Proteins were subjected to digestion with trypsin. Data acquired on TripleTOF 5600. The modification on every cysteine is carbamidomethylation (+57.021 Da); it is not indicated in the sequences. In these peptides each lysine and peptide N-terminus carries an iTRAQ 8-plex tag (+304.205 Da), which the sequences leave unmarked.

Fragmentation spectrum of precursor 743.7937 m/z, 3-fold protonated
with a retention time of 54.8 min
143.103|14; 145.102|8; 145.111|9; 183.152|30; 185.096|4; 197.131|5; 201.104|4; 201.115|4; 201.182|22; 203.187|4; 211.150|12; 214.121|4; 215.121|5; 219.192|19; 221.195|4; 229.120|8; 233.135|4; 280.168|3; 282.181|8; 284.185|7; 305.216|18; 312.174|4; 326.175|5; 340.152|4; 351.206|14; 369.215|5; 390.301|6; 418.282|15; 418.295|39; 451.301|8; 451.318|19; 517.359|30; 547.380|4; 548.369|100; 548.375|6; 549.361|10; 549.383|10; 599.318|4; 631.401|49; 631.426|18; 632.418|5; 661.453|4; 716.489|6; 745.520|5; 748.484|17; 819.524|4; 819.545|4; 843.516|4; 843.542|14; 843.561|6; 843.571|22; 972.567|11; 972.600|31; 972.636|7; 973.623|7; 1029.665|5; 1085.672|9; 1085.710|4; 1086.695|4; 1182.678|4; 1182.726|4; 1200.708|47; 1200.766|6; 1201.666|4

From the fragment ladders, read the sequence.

The precursor, m/z 743.7937 with charge state 3+, has neutral mass 2228.359 Da.

y ladder as read from the C-terminus, with water plus a proton (19.018) as the base:
y1 451.318: +432.300 = K(+304.21)
y2 548.369: +97.051 = P
y3 661.453: +113.084 = L/I
y4 748.484: +87.031 = S
y5 819.524: +71.040 = A
y7 1029.665: +210.141 = a gap that may be L/I + P (this step gives no order)
Remainder from the last y ion to MH+: 1199.70 = a stretch that the mass alone does not identify

b series read N-terminus first; origin at a proton (1.007):
b1 418.295: +417.288 = L/I with the terminal +304.21
b2 517.359: +99.064 = V
b3 631.401: +114.042 = N
b5 843.561: +212.160 = a gap that may be L/I + V (this step gives no order)
b6 972.600: +129.039 = E
b7 1085.672: +113.072 = L/I
b8 1200.708: +115.036 = D

Result: LVN<212.160>ELD<210.141>ASLPK, incomplete where a mass is shown. Each L may be isoleucine.

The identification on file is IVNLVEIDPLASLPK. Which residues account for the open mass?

212.160 = LV (calculated 212.152)
210.141 = PL (calculated 210.137)
Peptide mass: 2228.361 Da (calculated).

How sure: very high
Labelled peaks: 229.12 -> int(VE), 282.18 -> int(PLA), 390.30 -> a1, 418.30 -> b1, 451.32 -> y1, 517.36 -> b2, 548.37 -> y2, 631.40 -> b3, 661.45 -> y3, 748.48 -> y4, 819.52 -> y5, 843.56 -> b5, 972.60 -> b6, 1029.67 -> y7, 1085.67 -> b7, 1200.71 -> b8